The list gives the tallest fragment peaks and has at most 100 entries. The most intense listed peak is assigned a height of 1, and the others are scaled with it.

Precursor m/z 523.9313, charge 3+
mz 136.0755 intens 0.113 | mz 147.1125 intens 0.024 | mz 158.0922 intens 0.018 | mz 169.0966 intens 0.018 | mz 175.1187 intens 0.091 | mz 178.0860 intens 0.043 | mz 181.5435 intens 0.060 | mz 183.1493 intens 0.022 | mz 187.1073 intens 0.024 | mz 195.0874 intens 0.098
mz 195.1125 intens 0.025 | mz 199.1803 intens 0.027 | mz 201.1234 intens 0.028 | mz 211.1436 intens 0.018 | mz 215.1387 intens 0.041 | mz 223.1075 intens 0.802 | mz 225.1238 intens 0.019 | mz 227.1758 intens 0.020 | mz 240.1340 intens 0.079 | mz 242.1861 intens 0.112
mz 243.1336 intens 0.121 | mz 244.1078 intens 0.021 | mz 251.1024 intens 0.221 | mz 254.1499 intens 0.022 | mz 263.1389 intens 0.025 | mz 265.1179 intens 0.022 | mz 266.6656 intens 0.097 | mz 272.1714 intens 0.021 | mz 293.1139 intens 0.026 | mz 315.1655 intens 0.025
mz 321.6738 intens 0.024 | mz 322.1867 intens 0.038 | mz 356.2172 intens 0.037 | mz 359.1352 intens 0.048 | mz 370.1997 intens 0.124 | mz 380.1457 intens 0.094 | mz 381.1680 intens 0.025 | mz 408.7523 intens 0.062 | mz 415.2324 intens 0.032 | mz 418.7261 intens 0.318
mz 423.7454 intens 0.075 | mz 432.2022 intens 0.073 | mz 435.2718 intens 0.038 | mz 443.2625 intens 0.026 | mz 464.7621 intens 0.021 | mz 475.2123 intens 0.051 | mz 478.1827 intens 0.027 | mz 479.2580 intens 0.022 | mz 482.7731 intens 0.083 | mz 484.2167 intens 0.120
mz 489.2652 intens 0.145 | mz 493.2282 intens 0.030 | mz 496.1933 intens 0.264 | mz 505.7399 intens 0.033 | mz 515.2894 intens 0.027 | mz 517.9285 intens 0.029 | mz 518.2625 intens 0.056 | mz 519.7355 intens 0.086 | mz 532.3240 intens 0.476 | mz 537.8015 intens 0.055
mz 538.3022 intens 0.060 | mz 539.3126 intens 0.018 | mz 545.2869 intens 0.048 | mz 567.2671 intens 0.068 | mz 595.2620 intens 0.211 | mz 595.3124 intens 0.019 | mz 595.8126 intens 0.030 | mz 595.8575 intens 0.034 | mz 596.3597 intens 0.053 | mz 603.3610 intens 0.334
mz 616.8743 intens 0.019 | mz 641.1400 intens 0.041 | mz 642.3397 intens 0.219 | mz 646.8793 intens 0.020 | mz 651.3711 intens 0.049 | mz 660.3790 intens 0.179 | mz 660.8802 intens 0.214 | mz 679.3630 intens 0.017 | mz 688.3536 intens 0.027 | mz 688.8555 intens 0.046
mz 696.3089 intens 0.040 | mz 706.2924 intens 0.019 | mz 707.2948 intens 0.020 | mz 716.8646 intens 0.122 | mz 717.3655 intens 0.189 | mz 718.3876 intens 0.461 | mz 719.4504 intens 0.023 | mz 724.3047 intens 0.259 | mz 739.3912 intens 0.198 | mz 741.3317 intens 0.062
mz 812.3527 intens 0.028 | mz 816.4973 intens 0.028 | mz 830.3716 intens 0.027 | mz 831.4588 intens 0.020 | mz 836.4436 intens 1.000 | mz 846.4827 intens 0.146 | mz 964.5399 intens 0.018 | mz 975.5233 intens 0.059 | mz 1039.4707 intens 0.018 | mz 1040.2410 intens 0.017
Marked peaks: y1 = 175.1187, y2 = 322.1867, y3 = 435.2718, y4 = 532.3240, y4++ = 266.6656, y5 = 603.3610, y6 = 718.3876, y7 = 846.4827, y7++ = 423.7454, y8 = 975.5233, y9++ = 537.8015, y10++ = 595.3124, y11++ = 688.3536, y12++ = 716.8646, b2 = 195.0874, b3 = 381.1680, b4 = 496.1933, b5 = 595.2620, b6 = 724.3047, b8++ = 484.2167, b9++ = 519.7355, y1-NH3 = 158.0922, y7-NH3++ = 415.2324, y8-H2O++ = 479.2580, b4-H2O = 478.1827, b6-H2O = 706.2924, b8-H2O++ = 475.2123, a5 = 567.2671, a6 = 696.3089, precursor-H2O+++ = 517.9285, KDA internal = 315.1655, GWD internal = 359.1352, y9++ isotope = 538.3022, y12++ isotope = 717.3655
Leading candidate: HGWDVEKDAPLFR (0.99)
Modifications: none; Chemical formula: C72H104N20O20; Theoretical neutral mass: 1568.7736 Da; Precursor mass error: -1.0 ppm; Intensity explained: 40%; Bond coverage: 12 of 12; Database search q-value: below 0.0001; Source protein: Interferon regulatory factor 2 (IRF2, P14316); Observed mass: 1568.772 Da
Probable co-eluting peptide: SYELLKPPPIC(cam)PR, charge 3, m/z 523.95; its peaks: b2 = 251.1024, y2 = 272.1714, b3 = 380.1457, y3 = 432.2022, b4 = 493.2282, y4 = 545.2869, y5 = 642.3397, y6 = 739.3912, b7 = 831.4588, y7 = 836.4436, y8 = 964.5399

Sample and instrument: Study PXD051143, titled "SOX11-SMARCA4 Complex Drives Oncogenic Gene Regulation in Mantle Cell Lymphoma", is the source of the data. The sample is from Homo sapiens. Recorded for this sample: strain: JVM2; material: nuclear protein extract; genotype: BioID2-SOX11 fusion; treatment: doxycycline 0.1 ug/mL and biotin 50 uM; time: 24 h; extract: streptavidin pull-down of biotinylated proteins. The protein sample was treated with trypsin for digestion. Setup: Orbitrap Fusion Lumos, HCD.